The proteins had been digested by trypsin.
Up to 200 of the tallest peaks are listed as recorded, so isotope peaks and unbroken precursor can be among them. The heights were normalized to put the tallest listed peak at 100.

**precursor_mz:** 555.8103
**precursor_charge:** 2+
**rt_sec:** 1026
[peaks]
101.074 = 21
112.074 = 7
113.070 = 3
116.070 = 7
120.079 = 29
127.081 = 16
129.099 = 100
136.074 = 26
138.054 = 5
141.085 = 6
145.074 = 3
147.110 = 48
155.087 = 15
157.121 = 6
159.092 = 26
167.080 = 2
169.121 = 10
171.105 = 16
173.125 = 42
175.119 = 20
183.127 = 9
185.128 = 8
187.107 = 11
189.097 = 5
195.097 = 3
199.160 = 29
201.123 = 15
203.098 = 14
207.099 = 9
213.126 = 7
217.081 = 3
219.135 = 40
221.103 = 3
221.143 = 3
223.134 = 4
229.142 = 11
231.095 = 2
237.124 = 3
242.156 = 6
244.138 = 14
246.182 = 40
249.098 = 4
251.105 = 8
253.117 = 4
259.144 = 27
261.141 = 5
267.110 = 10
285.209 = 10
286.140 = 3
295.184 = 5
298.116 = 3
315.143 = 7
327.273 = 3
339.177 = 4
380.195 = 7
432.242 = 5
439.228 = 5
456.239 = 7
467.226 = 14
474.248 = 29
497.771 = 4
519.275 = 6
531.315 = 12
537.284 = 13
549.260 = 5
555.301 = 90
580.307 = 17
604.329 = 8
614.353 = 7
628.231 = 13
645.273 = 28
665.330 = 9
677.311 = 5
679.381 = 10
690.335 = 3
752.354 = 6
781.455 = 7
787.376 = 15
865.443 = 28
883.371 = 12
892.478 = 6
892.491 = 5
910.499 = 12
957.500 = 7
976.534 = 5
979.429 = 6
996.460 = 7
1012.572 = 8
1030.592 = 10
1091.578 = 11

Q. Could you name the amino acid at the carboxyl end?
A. Residue: lysine (K).

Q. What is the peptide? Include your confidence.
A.
  SIEHLVADVK (99%)

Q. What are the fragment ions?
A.
| m/z | ion |
|---|---|
| 201.123 | b2 |
| 246.182 | y2 |
| 432.242 | y4 |
| 439.228 | a4 |
| 467.226 | b4 |
| 531.315 | y5 |
| 580.307 | b5 |
| 679.381 | b6 |
| 781.455 | y7 |
| 865.443 | b8 |
| 892.491 | y8-H2O |
| 910.499 | y8 |